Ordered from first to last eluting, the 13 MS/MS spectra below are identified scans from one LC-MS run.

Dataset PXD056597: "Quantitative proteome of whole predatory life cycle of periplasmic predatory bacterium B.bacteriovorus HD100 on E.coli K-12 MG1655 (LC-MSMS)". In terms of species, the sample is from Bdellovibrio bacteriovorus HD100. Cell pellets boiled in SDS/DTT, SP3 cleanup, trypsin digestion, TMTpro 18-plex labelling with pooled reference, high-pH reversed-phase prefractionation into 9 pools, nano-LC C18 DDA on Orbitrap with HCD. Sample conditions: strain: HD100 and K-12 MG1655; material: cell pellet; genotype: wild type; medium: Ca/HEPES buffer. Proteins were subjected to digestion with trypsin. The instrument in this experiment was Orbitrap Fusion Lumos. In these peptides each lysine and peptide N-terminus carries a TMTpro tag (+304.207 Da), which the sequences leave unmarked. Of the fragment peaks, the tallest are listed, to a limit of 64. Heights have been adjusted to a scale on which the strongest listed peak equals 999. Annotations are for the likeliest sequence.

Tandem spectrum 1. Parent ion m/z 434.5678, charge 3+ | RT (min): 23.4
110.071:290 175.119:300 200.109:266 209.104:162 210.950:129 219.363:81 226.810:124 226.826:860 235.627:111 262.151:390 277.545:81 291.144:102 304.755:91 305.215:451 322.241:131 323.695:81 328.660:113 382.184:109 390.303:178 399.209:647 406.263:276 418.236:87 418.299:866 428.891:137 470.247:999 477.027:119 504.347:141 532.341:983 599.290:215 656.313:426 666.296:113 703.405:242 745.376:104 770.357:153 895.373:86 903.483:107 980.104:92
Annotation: 175.119 -> y1 +R; 262.151 -> y2 +S; 399.209 -> y3 +H; 200.109 -> y3++; 470.247 -> y4 +A; 235.627 -> y4++; 599.290 -> y5 +E; 656.313 -> y6 +G; 328.660 -> y6++; 770.357 -> y7 +N; 418.299 -> b1 +I; 532.341 -> b2 +N; 703.405 -> b4 +NG; 903.483 -> b6 +EA; 382.184 -> y3-NH3; 291.144 -> y5-H2O++; 390.303 -> a1; 504.347 -> a2; 428.891 -> precursor-NH3+++; 209.104 -> internal-AH; 110.071 -> H immonium; 305.215 -> cleaved tag
Candidates, best first:
- INNGEAHSR [confident]
Formula: C47[13C]7H89N17[15N]2O18; Precursor mass error: +0.6 ppm; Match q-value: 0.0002

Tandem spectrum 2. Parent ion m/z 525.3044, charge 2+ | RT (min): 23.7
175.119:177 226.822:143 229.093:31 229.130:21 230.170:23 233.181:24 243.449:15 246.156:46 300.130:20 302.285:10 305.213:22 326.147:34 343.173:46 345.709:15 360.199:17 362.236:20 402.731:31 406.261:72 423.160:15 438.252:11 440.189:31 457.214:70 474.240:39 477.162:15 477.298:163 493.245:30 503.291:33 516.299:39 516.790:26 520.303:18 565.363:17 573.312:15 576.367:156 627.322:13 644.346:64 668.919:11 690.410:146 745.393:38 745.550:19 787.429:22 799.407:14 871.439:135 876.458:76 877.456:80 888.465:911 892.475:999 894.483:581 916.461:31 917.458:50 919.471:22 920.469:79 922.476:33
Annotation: 175.119 -> y1 +R; 246.156 -> y2 +A; 360.199 -> y3 +N; 474.240 -> y4 +N; 573.312 -> y5 +V; 644.346 -> y6 +A; 406.261 -> b1 +T; 477.298 -> b2 +A; 576.367 -> b3 +V; 690.410 -> b4 +N; 229.130 -> y2-NH3; 343.173 -> y3-NH3; 457.214 -> y4-NH3; 627.322 -> y6-NH3; 787.429 -> b5-NH3; 516.299 -> precursor-H2O++; 516.790 -> precursor-NH3++; 300.130 -> internal-NNA; 305.213 -> cleaved tag
Candidates, best first:
- TAVNNAR [confident]
Formula: C37[13C]7H77N13[15N]2O14; Precursor mass error: -0.7 ppm; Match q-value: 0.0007

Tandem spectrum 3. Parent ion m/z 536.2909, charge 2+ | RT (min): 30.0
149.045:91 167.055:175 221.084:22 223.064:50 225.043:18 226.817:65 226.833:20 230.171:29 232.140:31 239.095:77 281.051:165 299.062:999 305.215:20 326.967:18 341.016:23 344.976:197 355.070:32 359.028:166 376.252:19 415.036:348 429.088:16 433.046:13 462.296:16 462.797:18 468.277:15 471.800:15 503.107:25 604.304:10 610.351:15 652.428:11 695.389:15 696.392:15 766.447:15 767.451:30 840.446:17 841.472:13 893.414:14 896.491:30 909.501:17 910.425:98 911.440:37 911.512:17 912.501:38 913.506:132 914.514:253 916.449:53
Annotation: 232.140 -> y2 +GR; 604.304 -> y6; 468.277 -> b1 +Y; 610.351 -> b3 +AA; 840.446 -> b5 +TE; 305.215 -> cleaved tag
Candidates, best first:
- YAATEGR [probable]
Formula: C40[13C]7H75N11[15N]2O15; Precursor mass error: -0.8 ppm; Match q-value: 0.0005

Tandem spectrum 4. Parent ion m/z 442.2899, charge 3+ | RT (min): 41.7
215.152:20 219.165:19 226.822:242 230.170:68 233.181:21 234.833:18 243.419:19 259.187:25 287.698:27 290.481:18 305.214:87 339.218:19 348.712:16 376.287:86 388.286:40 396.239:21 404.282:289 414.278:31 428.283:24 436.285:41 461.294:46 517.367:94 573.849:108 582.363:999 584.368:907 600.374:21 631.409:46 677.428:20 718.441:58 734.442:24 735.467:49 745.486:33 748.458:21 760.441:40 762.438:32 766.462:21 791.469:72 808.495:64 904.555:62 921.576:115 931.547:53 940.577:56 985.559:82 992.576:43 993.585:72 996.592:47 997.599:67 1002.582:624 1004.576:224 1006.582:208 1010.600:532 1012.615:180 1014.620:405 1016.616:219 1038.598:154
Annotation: 808.495 -> y5; 921.576 -> y6 +L; 461.294 -> y6++; 404.282 -> b1 +V; 517.367 -> b2 +L; 631.409 -> b4 +GG; 718.441 -> b5 +S; 677.428 -> y3-NH3; 339.218 -> y3-NH3++; 734.442 -> y4-NH3; 791.469 -> y5-NH3; 396.239 -> y5-NH3++; 904.555 -> y6-NH3; 376.287 -> a1; 436.285 -> precursor-H2O+++; 305.214 -> cleaved tag
Candidates, best first:
- VLGGSKR [confident]
Formula: C46[13C]14H107N13[15N]4O15; Precursor mass error: -0.4 ppm; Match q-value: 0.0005

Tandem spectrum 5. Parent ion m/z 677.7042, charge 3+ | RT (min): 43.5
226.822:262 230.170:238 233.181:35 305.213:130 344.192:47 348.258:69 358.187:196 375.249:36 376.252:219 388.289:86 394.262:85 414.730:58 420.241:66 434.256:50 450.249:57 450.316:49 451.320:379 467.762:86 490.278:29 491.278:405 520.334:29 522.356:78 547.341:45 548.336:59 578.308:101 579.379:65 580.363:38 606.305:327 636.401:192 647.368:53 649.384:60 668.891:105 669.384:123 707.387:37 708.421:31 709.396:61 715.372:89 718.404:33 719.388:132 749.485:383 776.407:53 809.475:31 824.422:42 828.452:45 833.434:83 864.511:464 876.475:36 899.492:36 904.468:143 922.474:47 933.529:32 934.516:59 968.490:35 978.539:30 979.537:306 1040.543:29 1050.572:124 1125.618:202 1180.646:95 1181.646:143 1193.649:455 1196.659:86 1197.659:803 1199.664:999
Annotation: 451.320 -> y1 +K; 580.363 -> y2 +E; 934.516 -> y5 +PQE; 467.762 -> y5++; 420.241 -> b1 +D; 578.308 -> b3 +SA; 715.372 -> b4 +H; 358.187 -> b4++; 828.452 -> b5 +L; 414.730 -> b5++; 899.492 -> b6 +A; 450.249 -> b6++; 978.539 -> b7-H2O; 305.213 -> cleaved tag
Candidates, best first:
- DSAHLAPTPQEEK [probable]
Formula: C76[13C]14H145N19[15N]4O29; Precursor mass error: -1.1 ppm; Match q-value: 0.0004

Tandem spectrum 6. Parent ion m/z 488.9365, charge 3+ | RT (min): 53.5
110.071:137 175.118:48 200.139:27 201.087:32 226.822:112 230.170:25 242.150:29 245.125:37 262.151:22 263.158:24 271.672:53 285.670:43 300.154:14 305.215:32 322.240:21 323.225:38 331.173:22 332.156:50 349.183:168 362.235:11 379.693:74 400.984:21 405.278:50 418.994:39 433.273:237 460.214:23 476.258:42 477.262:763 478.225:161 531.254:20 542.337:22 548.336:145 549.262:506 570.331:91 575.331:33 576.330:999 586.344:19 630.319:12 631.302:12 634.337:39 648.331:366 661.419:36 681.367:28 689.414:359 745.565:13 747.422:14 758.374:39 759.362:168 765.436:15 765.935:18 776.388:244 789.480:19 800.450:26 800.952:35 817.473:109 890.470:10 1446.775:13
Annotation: 175.118 -> y1 +R; 262.151 -> y2 +S; 349.183 -> y3 +S; 478.225 -> y4 +E; 549.262 -> y5 +A; 648.331 -> y6 +V; 776.388 -> y7 +Q; 362.235 -> b1 +G; 477.262 -> b2 +D; 576.330 -> b3 +V; 689.414 -> b4 +I; 817.473 -> b5 +Q; 245.125 -> y2-NH3; 331.173 -> y3-H2O; 332.156 -> y3-NH3; 460.214 -> y4-H2O; 531.254 -> y5-H2O; 630.319 -> y6-H2O; 631.302 -> y6-NH3; 758.374 -> y7-H2O; 759.362 -> y7-NH3; 379.693 -> y7-H2O++; 800.450 -> b5-NH3; 548.336 -> a3; 661.419 -> a4; 789.480 -> a5; 201.087 -> internal-AE; 242.150 -> internal-IQ; 300.154 -> internal-VAE; 305.215 -> cleaved tag
Candidates, best first:
- GDVIQVAESSR [confident]
Formula: C55[13C]7H106N16[15N]2O22; Precursor mass error: -1.9 ppm; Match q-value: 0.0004

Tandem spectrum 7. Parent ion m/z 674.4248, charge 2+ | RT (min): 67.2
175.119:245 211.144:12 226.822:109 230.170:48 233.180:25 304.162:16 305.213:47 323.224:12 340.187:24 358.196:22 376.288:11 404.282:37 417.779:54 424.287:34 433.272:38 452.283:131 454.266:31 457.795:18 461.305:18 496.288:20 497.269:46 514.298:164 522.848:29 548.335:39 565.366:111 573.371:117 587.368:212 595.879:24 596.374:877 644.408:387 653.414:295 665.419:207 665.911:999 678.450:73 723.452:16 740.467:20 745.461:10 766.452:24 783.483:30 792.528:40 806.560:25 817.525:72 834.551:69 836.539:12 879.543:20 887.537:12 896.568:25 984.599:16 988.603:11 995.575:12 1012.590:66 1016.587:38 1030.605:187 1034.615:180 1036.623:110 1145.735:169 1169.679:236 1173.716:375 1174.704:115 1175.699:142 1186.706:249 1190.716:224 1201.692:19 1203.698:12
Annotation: 175.119 -> y1 +R; 304.162 -> y2 +E; 514.298 -> y4 +PL; 783.483 -> y6 +IR; 896.568 -> y7 +I; 452.283 -> b1 +F; 565.366 -> b2 +I; 678.450 -> b3 +I; 834.551 -> b4 +R; 417.779 -> b4++; 522.848 -> b6++ +PL; 587.368 -> b7++ +E; 496.288 -> y4-H2O; 497.269 -> y4-NH3; 766.452 -> y6-NH3; 879.543 -> y7-NH3; 817.525 -> b4-NH3; 457.795 -> b5-NH3++; 424.287 -> a1; 806.560 -> a4; 665.419 -> precursor-H2O++; 665.911 -> precursor-NH3++; 211.144 -> internal-PL; 340.187 -> internal-PLE; 305.213 -> cleaved tag
Candidates, best first:
- FIIRPLER [confident]
Formula: C57[13C]7H107N15[15N]2O14; Precursor mass error: -0.6 ppm; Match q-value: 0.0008

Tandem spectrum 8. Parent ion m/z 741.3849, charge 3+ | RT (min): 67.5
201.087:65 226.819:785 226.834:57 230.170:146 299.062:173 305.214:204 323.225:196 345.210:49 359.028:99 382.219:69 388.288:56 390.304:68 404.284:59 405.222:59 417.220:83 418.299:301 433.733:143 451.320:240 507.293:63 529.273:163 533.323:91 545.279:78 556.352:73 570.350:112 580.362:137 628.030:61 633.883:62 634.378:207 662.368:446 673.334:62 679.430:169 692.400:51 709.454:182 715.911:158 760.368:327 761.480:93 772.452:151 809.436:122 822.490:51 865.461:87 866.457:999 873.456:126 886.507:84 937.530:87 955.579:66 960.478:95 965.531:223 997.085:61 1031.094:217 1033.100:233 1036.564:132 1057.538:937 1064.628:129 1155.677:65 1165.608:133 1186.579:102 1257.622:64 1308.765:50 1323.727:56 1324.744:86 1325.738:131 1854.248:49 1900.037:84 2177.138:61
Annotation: 417.220 -> y4; 545.279 -> y5 +Q; 673.334 -> y6 +Q; 760.368 -> y7 +S; 873.456 -> y8 +I; 960.478 -> y9 +S; 1057.538 -> y10 +P; 529.273 -> y10++; 1186.579 -> y11 +E; 1257.622 -> y12 +A; 418.299 -> b1 +I; 533.323 -> b2 +D; 662.368 -> b3 +E; 809.436 -> b4 +F; 866.457 -> b5 +G; 965.531 -> b6 +V; 1036.564 -> b7 +A; 1165.608 -> b8 +E; 390.304 -> a1; 634.378 -> a3; 937.530 -> a6; 201.087 -> internal-AE; 305.214 -> cleaved tag
Candidates, best first:
- IDEFGVAEPSISQQGANR [confident]
Formula: C89[13C]7H153N25[15N]2O33; Precursor mass error: +1.3 ppm; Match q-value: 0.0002

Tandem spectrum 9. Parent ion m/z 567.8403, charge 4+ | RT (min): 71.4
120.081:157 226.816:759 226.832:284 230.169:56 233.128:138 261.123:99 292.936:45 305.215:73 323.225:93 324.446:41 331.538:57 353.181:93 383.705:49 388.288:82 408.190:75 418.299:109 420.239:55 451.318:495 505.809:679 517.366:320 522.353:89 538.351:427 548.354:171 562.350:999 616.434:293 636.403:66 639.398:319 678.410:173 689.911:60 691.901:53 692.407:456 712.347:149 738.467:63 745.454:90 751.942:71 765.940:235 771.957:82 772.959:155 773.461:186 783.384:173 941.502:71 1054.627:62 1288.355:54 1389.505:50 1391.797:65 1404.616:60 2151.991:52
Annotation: 451.318 -> y1 +K; 538.351 -> y2 +S; 639.398 -> y3 +T; 738.467 -> y4 +V; 420.239 -> b1 +D; 505.809 -> b4++ +GTK; 562.350 -> b5++ +I; 692.407 -> b7++ +PY; 765.940 -> b8++ +F; 233.128 -> internal-PY-CO; 261.123 -> internal-PY; 408.190 -> internal-PYF; 120.081 -> F immonium; 305.215 -> cleaved tag
Candidates, best first:
- DGTKIPYFVTSK [confident]
Formula: C87[13C]21H173N17[15N]6O28; Precursor mass error: -1.1 ppm; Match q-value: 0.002

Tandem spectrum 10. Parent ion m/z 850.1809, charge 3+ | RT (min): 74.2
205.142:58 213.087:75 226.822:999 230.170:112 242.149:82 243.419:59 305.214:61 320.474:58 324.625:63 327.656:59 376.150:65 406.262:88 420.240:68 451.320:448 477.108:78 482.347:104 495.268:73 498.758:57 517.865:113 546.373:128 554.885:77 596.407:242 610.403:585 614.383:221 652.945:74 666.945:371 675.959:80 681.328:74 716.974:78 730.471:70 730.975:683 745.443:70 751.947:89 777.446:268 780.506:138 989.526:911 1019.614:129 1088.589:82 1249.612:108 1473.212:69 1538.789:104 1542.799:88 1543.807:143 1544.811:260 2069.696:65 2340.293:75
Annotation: 451.320 -> y1 +K; 614.383 -> y2 +Y; 777.446 -> y3 +Y; 989.526 -> y5 +PD; 495.268 -> y5++; 1088.589 -> y6 +V; 482.347 -> b3++ +KII; 517.865 -> b4++ +A; 546.373 -> b5++ +G; 610.403 -> b6++ +Q; 666.945 -> b7++ +I; 730.975 -> b8++ +Q; 780.506 -> b9++ +V; 213.087 -> internal-PD; 242.149 -> internal-QI; 376.150 -> internal-PDY; 305.214 -> cleaved tag
Candidates, best first:
- KIIAGQIQVPDYYK [confident]
Formula: C101[13C]21H197N21[15N]6O30; Precursor mass error: -1.5 ppm; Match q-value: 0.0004

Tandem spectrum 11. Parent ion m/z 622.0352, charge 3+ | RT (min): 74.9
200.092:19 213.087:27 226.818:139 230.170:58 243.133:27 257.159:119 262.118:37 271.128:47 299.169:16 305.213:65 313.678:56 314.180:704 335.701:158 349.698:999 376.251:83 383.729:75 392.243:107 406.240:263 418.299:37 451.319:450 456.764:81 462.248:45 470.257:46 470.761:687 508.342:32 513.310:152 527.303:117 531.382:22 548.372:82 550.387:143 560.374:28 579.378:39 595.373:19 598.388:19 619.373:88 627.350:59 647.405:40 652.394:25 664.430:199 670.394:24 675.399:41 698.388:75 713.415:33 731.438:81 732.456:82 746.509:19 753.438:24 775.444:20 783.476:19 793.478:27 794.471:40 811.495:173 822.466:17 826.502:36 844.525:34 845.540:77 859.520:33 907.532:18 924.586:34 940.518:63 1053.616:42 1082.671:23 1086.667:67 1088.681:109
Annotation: 451.319 -> y1 +K; 550.387 -> y2 +V; 664.430 -> y3 +N; 811.495 -> y4 +F; 924.586 -> y5 +L; 619.373 -> y8++ +ALE; 376.251 -> b1 +A; 513.310 -> b2 +H; 257.159 -> b2++; 627.350 -> b3 +N; 314.180 -> b3++; 698.388 -> b4 +A; 349.698 -> b4++; 406.240 -> b5++ +L; 940.518 -> b6 +E; 470.761 -> b6++; 527.303 -> b7++ +L; 647.405 -> y3-NH3; 794.471 -> y4-NH3; 462.248 -> b6-NH3++; 670.394 -> a4; 243.133 -> internal-LE; 262.118 -> internal-FN; 299.169 -> internal-NAL; 305.213 -> cleaved tag
Candidates, best first:
- AHNALELFNVK [confident]
Formula: C73[13C]14H140N18[15N]4O22; Precursor mass error: -1.4 ppm; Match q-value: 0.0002
Probable co-eluting peptide: SNILLIGPTGSGK, 3+, precursor 622.38. Ions: 508.342 -> y2; 595.373 -> y3; 652.394 -> y4; 732.456 -> b4; 753.438 -> y5; 845.540 -> b5

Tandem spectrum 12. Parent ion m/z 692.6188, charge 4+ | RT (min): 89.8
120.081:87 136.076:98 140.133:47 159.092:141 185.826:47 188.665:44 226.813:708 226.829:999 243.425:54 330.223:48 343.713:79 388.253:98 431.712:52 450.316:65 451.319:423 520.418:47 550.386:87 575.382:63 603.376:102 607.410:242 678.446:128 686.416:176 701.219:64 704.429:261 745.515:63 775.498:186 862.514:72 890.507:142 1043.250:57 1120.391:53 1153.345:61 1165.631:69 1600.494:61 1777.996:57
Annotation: 451.319 -> y1 +K; 550.386 -> y2 +V; 607.410 -> y3 +G; 678.446 -> y4 +A; 775.498 -> y5 +P; 388.253 -> y5++; 603.376 -> b4; 704.429 -> b5 +T; 890.507 -> b6 +W; 1165.631 -> b9 +FAG; 686.416 -> b5-H2O; 575.382 -> a4; 862.514 -> a6; 120.081 -> F immonium; 136.076 -> Y immonium; 159.092 -> W immonium
Candidates, best first:
- GAGLTWFAGYYLGTDDPAGVK [probable]
Formula: C117[13C]14H193N25[15N]4O36; Precursor mass error: -1.9 ppm; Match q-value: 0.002

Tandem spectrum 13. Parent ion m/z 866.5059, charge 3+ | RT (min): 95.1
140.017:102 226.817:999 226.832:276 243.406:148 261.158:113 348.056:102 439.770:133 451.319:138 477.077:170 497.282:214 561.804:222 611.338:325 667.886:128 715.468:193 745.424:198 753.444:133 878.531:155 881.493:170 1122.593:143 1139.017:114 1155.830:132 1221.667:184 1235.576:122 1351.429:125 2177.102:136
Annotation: 451.319 -> y1 +K; 753.444 -> y4 +SSQ; 881.493 -> y5 +Q; 715.468 -> b4; 878.531 -> b5 +Y; 1122.593 -> b7 +DE; 1221.667 -> b8 +V
Candidates, best first:
- ISPLYDEVIVLVAQSSQK [probable]
Formula: C106[13C]14H199N23[15N]4O35; Precursor mass error: -0.5 ppm; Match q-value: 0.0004